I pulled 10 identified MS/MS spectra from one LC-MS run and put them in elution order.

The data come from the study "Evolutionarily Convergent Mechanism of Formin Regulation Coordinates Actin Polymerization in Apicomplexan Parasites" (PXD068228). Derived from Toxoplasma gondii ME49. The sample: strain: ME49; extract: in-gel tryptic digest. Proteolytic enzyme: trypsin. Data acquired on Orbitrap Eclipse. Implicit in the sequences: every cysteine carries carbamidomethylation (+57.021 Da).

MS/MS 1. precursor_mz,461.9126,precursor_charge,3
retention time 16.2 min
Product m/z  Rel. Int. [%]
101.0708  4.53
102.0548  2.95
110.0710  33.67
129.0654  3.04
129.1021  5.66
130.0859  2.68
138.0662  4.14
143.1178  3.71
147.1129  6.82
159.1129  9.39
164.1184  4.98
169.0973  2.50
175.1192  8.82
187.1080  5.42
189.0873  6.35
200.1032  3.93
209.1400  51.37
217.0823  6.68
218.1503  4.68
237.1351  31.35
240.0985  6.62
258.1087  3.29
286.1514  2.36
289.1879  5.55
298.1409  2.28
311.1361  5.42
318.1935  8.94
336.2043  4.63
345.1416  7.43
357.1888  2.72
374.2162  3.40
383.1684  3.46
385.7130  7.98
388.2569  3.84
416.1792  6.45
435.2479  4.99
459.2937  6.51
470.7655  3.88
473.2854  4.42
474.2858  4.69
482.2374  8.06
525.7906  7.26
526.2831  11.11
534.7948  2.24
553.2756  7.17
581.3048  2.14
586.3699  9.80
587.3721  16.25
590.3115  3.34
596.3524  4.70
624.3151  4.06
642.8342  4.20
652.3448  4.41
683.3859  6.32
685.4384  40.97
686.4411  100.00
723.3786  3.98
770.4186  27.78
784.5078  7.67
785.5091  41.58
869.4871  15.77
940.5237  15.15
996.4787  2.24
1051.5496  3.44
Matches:
- VSEQAVSSHAVAAK [confident, 99%]
Precursor error: +0.4 ppm
Matched intensity: 36%
Bonds covered: 13 of 13
Measured neutral mass: 1382.716 Da
Labelled peaks:
147.1129	y1
218.1503	y2
289.1879	y3
388.2569	y4
459.2937	y5
596.3524	y6
683.3859	y7
770.4186	y8
385.7130	y8^2
869.4871	y9
435.2479	y9^2
940.5237	y10
470.7655	y10^2
534.7948	y11^2
642.8342	y13^2
187.1080	b2
996.4787	b10
129.1021	y1-18
130.0859	y1-17
1051.5496	y11-17
525.7906	y11-18^2
526.2831	y11-17^2
590.3115	y12-18^2
169.0973	b2-18
298.1409	b3-18
159.1129	a2
345.1416	internal SEQ
383.1684	internal SSHA
416.1792	internal SEQA
101.0708	imm. Q
102.0548	imm. E
110.0710	imm. H
Another precursor seems to contribute: HVVLVAQR (2+, m/z 461.29): y1 175.1192, b2 237.1351, b3 336.2043, y3 374.2162, y4 473.2854, y5 586.3699, y6 685.4384, y7 784.5078

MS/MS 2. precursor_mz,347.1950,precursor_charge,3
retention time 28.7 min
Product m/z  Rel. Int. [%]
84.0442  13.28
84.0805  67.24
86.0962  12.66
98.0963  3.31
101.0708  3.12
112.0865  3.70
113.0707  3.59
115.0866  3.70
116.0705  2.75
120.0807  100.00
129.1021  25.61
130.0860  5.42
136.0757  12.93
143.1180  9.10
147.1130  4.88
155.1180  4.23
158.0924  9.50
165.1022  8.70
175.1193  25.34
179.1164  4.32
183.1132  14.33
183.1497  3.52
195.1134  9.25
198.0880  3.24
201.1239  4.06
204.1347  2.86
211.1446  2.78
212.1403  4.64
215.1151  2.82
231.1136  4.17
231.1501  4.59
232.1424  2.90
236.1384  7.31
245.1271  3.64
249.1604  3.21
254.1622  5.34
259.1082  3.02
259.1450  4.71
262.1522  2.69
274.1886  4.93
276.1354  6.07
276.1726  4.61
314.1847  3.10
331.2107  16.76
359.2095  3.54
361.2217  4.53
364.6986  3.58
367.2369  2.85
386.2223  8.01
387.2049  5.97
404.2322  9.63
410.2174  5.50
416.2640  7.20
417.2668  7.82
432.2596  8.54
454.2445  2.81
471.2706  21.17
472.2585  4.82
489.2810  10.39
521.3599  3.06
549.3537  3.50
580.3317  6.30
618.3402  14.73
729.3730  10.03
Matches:
- KFQFGTGVR [confident, 99%]
Precursor error: +2.0 ppm
Matched intensity: 60%
Bonds covered: 7 of 8
Measured neutral mass: 1038.563 Da
Labelled peaks:
175.1193	y1
274.1886	y2
331.2107	y3
432.2596	y4
489.2810	y5
276.1726	b2
404.2322	b3
158.0924	y1-17
314.1847	y3-17
471.2706	y5-18
472.2585	y5-17
236.1384	y5-18^2
618.3402	y6-18
259.1450	b2-17
386.2223	b3-18
387.2049	b3-17
276.1354	internal FQ
84.0442	imm. Q-17
84.0805	imm. K-17
101.0708	imm. Q
112.0865	imm. R-17
120.0807	imm. F

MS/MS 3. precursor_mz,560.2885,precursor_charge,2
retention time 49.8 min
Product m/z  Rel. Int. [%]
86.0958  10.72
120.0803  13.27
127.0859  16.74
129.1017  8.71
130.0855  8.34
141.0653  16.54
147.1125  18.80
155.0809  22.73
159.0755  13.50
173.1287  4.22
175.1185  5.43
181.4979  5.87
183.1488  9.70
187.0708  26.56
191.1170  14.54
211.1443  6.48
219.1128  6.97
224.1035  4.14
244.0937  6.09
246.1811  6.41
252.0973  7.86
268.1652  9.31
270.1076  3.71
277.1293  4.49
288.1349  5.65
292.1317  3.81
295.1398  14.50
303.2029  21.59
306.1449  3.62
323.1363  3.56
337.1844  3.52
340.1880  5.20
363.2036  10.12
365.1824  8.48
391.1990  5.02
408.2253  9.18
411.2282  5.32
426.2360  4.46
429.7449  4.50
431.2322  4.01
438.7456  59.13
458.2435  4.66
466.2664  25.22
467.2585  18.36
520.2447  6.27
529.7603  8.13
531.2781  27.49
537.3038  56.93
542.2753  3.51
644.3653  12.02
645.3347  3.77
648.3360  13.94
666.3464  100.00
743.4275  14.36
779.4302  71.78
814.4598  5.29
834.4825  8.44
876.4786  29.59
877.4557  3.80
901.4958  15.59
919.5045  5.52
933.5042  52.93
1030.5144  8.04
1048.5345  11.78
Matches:
- ADGPLEAYGVK [confident, 99%]
Precursor error: +1.5 ppm
Matched intensity: 70%
Bonds covered: 10 of 10
Measured neutral mass: 1118.562 Da
Labelled peaks:
147.1125	y1
246.1811	y2
303.2029	y3
466.2664	y4
537.3038	y5
666.3464	y6
779.4302	y7
876.4786	y8
438.7456	y8^2
933.5042	y9
467.2585	y9^2
1048.5345	y10
187.0708	b2
244.0937	b3
129.1017	y1-18
130.0855	y1-17
648.3360	y6-18
1030.5144	y10-18
323.1363	b4-18
159.0755	a2
127.0859	internal GP-28
155.0809	internal GP
183.1488	internal PL-28
211.1443	internal PL
268.1652	internal GPL
270.1076	internal DGP
292.1317	internal AYG
340.1880	internal PLE
391.1990	internal AYGV
86.0958	imm. L/I
Another precursor seems to contribute: AFSAVIPESAK (2+, m/z 560.31): b2 219.1128, b3 306.1449, y5 531.2781, y6 644.3653, y7 743.4275, y9 901.4958

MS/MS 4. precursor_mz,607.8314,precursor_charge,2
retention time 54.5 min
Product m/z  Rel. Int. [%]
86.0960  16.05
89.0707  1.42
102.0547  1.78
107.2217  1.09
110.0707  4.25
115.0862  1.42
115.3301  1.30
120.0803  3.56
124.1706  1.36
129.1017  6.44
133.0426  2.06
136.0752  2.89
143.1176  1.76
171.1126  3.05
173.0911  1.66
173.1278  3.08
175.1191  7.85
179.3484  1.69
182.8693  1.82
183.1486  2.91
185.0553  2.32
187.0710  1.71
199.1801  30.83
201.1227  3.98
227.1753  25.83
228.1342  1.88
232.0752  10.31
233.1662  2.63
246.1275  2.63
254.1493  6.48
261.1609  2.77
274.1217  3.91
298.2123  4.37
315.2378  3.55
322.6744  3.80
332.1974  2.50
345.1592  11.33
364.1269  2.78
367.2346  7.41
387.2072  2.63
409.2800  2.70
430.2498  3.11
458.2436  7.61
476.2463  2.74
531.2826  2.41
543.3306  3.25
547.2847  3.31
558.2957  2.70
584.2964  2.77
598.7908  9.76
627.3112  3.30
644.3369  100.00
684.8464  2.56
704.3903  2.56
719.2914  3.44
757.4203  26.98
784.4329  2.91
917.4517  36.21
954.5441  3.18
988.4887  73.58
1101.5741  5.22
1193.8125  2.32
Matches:
- LLACLPATAER [confident, 99%]
Precursor error: -0.5 ppm
Matched intensity: 76%
Bonds covered: 8 of 10
Measured neutral mass: 1213.648 Da
Labelled peaks:
175.1191	y1
476.2463	y4
547.2847	y5
644.3369	y6
322.6744	y6^2
757.4203	y7
917.4517	y8
988.4887	y9
1101.5741	y10
227.1753	b2
298.2123	b3
458.2436	b4
627.3112	y6-17
199.1801	a2
430.2498	a4
173.0911	internal AT
232.0752	internal AC
246.1275	internal CL-28
274.1217	internal CL
345.1592	internal LAC
86.0960	imm. L/I
102.0547	imm. E
133.0426	imm. C(cam)

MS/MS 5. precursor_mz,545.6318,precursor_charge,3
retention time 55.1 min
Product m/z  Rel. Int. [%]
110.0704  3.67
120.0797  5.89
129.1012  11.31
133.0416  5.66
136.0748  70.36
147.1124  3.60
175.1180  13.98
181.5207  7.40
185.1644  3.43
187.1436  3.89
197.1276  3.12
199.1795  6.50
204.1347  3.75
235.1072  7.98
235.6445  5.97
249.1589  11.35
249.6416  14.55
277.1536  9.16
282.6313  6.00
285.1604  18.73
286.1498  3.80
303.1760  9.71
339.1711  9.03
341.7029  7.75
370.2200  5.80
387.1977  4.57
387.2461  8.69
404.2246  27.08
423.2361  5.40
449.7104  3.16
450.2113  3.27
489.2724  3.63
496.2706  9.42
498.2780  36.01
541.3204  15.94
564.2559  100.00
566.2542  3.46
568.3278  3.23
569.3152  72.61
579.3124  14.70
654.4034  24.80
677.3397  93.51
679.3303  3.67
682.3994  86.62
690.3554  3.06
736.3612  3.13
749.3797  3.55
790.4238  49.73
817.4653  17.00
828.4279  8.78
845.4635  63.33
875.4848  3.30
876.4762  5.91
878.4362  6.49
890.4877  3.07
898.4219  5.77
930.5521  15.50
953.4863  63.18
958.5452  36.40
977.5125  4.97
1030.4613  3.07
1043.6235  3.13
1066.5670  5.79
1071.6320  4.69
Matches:
- RVNQAIYLICTGAR [confident, 99%]
Precursor error: +0.8 ppm
Matched intensity: 86%
Bonds covered: 11 of 13
Measured neutral mass: 1633.874 Da
Labelled peaks:
175.1180	y1
303.1760	y3
404.2246	y4
564.2559	y5
282.6313	y5^2
677.3397	y6
339.1711	y6^2
790.4238	y7
953.4863	y8
1066.5670	y9
690.3554	y12^2
370.2200	b3
498.2780	b4
249.6416	b4^2
569.3152	b5
285.1604	b5^2
682.3994	b6
341.7029	b6^2
845.4635	b7
423.2361	b7^2
958.5452	b8
1071.6320	b9
286.1498	y3-17
387.1977	y4-17
120.0797	b2-17^2
828.4279	b7-17
541.3204	a5
654.4034	a6
817.4653	a7
930.5521	a8
249.1589	internal IY-28
277.1536	internal IY
133.0416	imm. C(cam)
136.0748	imm. Y

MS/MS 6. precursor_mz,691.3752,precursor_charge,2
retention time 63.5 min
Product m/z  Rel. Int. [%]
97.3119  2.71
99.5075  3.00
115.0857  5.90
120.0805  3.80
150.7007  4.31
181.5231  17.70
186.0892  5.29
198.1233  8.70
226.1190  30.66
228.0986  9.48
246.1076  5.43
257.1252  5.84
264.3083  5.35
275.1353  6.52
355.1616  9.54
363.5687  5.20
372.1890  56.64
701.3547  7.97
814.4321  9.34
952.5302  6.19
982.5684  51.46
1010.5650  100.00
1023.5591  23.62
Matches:
- SSALADRLPVPQGA [confident, 99%]
Precursor error: -0.2 ppm
Matched intensity: 88%
Bonds covered: 7 of 13
Measured neutral mass: 1380.736 Da
Labelled peaks:
275.1353	y3
372.1890	y4
952.5302	y9
1023.5591	y10
246.1076	b3
701.3547	b7
814.4321	b8
1010.5650	b10
257.1252	y3-18
355.1616	y4-17
228.0986	b3-18
982.5684	a10
186.0892	internal QG
198.1233	internal PQ-28
226.1190	internal PQ

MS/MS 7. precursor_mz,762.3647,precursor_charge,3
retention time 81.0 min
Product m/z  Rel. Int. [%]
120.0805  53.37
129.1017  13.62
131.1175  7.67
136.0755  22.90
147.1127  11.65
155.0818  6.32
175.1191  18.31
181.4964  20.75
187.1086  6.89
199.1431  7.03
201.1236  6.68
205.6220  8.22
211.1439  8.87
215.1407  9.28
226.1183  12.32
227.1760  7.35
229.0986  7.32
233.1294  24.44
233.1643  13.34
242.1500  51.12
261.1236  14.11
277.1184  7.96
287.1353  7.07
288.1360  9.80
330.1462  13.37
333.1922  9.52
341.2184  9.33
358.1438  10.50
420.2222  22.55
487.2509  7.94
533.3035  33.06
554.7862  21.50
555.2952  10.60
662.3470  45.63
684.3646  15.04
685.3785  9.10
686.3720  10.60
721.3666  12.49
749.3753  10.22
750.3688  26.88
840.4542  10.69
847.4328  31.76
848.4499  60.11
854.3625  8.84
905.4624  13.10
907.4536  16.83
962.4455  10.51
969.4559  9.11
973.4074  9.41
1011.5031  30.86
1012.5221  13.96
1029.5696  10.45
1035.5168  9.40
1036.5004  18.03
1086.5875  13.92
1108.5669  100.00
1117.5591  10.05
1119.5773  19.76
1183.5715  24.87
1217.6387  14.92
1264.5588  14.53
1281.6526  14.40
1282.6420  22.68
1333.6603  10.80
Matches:
- ASFPMESTTGPAPYSVELSTGR [fairly confident, 90%]
Precursor error: +1.8 ppm
Matched intensity: 41%
Bonds covered: 9 of 21
Measured neutral mass: 2284.072 Da
Labelled peaks:
175.1191	y1
333.1922	y3
420.2222	y4
533.3035	y5
662.3470	y6
848.4499	y8
1011.5031	y9
1108.5669	y10
554.7862	y10^2
1333.6603	y13
288.1360	b3-18
226.1183	internal GPA
358.1438	internal PME
120.0805	imm. F
136.0755	imm. Y

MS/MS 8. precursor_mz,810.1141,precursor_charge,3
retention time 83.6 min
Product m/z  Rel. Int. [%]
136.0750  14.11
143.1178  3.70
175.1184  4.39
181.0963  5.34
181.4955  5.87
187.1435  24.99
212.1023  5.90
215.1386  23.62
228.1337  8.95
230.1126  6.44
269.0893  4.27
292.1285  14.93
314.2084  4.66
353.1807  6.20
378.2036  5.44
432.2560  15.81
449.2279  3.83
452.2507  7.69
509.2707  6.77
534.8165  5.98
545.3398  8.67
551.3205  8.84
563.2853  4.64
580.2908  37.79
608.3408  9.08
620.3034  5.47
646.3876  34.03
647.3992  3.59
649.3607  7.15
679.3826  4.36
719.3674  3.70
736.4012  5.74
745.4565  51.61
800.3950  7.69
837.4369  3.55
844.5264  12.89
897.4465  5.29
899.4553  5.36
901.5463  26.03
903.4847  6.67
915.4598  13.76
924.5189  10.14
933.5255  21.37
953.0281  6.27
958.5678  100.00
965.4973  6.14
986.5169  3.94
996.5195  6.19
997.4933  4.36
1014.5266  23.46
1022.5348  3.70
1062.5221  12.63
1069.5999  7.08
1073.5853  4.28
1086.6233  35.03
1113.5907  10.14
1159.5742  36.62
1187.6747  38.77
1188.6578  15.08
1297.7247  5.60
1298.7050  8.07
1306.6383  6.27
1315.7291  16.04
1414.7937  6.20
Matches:
- TIYQGPPTGVVQTQGGVVTLGSIR [confident, 99%]
Precursor error: +3.4 ppm
Matched intensity: 75%
Bonds covered: 16 of 23
Measured neutral mass: 2427.320 Da
Labelled peaks:
175.1184	y1
432.2560	y4
545.3398	y5
646.3876	y6
745.4565	y7
844.5264	y8
901.5463	y9
958.5678	y10
1086.6233	y11
1187.6747	y12
1315.7291	y13
1414.7937	y14
933.5255	y19^2
215.1386	b2
378.2036	b3
563.2853	b5
915.4598	b9
1014.5266	b10
1113.5907	b11
1069.5999	y11-17
534.8165	y11-18^2
1297.7247	y13-18
1298.7050	y13-17
649.3607	y13-18^2
924.5189	y19-18^2
953.0281	y20-18^2
897.4465	b9-18
996.5195	b10-18
997.4933	b10-17
187.1435	a2
212.1023	internal QT-18
228.1337	internal VQ
230.1126	internal QT
292.1285	internal YQ
314.2084	internal VTL
353.1807	internal GPPT
452.2507	internal PPTGV
551.3205	internal PPTGVV
136.0750	imm. Y

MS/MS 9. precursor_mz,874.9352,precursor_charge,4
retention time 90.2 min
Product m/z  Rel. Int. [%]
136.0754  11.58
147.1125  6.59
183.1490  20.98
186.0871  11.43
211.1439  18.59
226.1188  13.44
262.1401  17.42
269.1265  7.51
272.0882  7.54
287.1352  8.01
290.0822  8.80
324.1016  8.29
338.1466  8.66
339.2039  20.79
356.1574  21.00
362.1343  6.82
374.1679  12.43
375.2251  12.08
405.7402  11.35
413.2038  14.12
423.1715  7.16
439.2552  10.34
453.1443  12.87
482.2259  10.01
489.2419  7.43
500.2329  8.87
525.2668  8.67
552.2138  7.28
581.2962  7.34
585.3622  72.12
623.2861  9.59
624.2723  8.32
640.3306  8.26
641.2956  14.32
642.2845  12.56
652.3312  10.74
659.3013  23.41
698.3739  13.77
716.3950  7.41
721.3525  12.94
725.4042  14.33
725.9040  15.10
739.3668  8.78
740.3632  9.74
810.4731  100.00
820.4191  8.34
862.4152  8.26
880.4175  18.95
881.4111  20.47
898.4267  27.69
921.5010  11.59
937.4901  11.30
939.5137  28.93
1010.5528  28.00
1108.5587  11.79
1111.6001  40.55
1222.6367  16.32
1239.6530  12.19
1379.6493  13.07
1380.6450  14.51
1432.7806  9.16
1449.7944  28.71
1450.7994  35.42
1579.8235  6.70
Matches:
- ANTSPSTPAAPISDSVVYCEPLQTAEPQPLLDK [confident, 99%]
Precursor error: +1.1 ppm
Matched intensity: 81%
Bonds covered: 16 of 32
Measured neutral mass: 3495.712 Da
Labelled peaks:
147.1125	y1
262.1401	y2
375.2251	y3
585.3622	y5
810.4731	y7
405.7402	y7^2
939.5137	y8
1010.5528	y9
1111.6001	y10
1239.6530	y11
1449.7944	y13
725.4042	y13^2
186.0871	b2
287.1352	b3
374.1679	b4
659.3013	b7
898.4267	b10
1108.5587	b12
921.5010	y8-18
1222.6367	y11-17
1432.7806	y13-17
716.3950	y13-18^2
269.1265	b3-18
356.1574	b4-18
641.2956	b7-18
880.4175	b10-18
1379.6493	b15-18
183.1490	internal PI-28
211.1439	internal PI
226.1188	internal PQ
290.0822	internal CE
324.1016	internal YC
339.2039	internal PLQ
413.2038	internal PISD
423.1715	internal VYC
439.2552	internal PLLD
453.1443	internal YCE
500.2329	internal PISDS
525.2668	internal PSTPAA
552.2138	internal VYCE
640.3306	internal PLQTAE
136.0754	imm. Y
725.9040	y13^2 iso1
1380.6450	b15-18 iso1
1450.7994	y13 iso1

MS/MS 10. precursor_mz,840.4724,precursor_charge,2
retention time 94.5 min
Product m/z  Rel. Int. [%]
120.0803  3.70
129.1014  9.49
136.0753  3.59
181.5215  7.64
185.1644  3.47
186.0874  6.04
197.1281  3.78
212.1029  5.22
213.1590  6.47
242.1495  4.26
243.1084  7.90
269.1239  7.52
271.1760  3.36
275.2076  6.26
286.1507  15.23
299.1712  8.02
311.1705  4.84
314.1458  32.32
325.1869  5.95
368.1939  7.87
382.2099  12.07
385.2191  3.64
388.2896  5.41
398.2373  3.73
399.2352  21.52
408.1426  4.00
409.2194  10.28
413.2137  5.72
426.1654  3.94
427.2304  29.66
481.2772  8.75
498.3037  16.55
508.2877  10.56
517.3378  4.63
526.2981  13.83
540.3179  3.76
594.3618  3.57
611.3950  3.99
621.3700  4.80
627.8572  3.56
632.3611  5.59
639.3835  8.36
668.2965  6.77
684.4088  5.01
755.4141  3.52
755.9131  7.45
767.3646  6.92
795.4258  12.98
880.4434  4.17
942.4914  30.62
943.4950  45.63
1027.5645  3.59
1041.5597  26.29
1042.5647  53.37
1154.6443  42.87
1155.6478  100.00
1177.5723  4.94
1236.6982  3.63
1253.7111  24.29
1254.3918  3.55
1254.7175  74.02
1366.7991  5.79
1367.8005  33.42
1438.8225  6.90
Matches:
- GAGGALVLVFYDELKK [confident, 99%]
Precursor error: +0.5 ppm
Matched intensity: 45%
Bonds covered: 12 of 15
Measured neutral mass: 1678.930 Da
Labelled peaks:
275.2076	y2
388.2896	y3
517.3378	y4
632.3611	y5
795.4258	y6
942.4914	y7
1041.5597	y8
1154.6443	y9
1253.7111	y10
1366.7991	y11
186.0874	b3
243.1084	b4
314.1458	b5
427.2304	b6
526.2981	b7
639.3835	b8
129.1014	y1-18
1236.6982	y10-17
409.2194	b6-18
508.2877	b7-18
621.3700	b8-18
286.1507	a5
399.2352	a6
498.3037	a7
242.1495	internal GAL
299.1712	internal GGAL
408.1426	internal YDE
426.1654	internal FYD
120.0803	imm. F
136.0753	imm. Y